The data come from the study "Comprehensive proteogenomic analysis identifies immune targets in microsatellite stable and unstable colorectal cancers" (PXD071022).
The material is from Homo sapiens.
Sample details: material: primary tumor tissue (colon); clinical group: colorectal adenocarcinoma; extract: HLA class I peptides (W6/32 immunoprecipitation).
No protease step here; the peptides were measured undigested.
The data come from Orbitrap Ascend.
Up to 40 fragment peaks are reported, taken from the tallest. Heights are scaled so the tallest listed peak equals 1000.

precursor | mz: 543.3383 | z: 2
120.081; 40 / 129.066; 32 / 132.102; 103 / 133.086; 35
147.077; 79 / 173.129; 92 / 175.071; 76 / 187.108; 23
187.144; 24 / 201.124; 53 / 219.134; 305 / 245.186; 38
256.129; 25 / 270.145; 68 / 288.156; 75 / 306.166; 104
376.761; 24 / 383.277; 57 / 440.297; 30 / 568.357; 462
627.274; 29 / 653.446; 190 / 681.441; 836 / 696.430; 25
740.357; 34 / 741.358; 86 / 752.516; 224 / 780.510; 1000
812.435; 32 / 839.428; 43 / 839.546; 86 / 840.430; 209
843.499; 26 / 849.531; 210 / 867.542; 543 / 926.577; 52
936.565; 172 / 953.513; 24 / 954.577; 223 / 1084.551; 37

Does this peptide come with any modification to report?
Negative.

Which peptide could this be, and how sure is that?
RLIGQIVSSI 99%

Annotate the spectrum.
132.102 -> y1, 147.077 -> int. SS-CO, 175.071 -> int. SS, 187.108 -> int. VS, 201.124 -> y2-H2O, 219.134 -> y2, 288.156 -> y3-H2O, 306.166 -> y3, 383.277 -> b3, 440.297 -> b4, 568.357 -> b5, 653.446 -> a6, 681.441 -> b6, 752.516 -> a7, 780.510 -> b7, 839.546 -> a8, 849.531 -> b8-H2O, 867.542 -> b8, 926.577 -> a9, 936.565 -> b9-H2O, 954.577 -> b9

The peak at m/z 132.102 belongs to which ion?
m/z: 132.102 | Ion: y1 | Description: the last residue (I), charge 1+

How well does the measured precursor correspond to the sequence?
Calculated m/z: 543.3375; error: +1.5 ppm.

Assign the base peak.
Ion: b7. m/z: 780.510. Corresponds to the first 7 residues (RLIGQIV), charge 1+.